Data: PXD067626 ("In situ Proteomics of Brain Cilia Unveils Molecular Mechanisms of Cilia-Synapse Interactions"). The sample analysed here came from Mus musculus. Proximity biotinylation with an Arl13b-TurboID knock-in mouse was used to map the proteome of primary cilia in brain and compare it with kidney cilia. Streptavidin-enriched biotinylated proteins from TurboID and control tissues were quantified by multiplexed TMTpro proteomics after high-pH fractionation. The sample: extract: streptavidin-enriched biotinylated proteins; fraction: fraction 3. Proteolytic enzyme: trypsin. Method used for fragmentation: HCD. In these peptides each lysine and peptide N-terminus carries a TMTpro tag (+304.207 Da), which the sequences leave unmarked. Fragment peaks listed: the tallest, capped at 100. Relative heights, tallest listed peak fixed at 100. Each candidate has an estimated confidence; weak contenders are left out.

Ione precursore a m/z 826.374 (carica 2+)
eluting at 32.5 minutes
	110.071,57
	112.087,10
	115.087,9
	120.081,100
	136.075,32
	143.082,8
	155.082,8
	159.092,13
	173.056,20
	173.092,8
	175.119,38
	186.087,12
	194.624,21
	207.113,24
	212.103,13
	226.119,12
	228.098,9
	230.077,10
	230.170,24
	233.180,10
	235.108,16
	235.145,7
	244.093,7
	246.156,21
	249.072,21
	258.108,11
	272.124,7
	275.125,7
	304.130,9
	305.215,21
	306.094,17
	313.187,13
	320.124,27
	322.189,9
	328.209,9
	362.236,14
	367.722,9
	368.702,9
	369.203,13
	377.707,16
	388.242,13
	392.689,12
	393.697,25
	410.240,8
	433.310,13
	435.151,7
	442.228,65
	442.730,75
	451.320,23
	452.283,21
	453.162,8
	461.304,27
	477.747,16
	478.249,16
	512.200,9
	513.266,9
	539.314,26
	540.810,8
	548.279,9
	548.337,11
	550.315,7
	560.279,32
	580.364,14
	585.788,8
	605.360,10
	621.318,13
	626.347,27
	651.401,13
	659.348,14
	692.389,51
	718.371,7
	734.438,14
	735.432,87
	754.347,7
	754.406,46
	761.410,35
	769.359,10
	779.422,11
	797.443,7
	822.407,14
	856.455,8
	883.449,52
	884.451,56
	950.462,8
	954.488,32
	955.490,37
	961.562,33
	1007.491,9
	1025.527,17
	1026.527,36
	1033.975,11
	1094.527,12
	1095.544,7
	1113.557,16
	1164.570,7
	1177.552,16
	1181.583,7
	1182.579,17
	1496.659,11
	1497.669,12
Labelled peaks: 249.072 = y2+; 306.094 = y3+; 453.162 = y4+; 452.283 = b1+; 539.314 = b2+; 626.347 = b3+; 754.406 = b4+; 883.449 = b5+; 954.488 = b6+; 1025.527 = b7+; 435.151 = y4-H2O+; 1181.583 = b9-H2O+; 272.124 = int. EAA; 320.124 = int. FGD; 120.081 = immonium F; 305.215 = intact tag; 884.451 = b5+ 13C; 955.490 = b6+ 13C
Possible sequences:
1) FSSQEAASSFGDD	99%
Mods: only the fixed ones; Formula: C64[13C]7H103N15[15N]2O28; Share of listed intensity explained: 27%; Bonds covered: 10 of 12; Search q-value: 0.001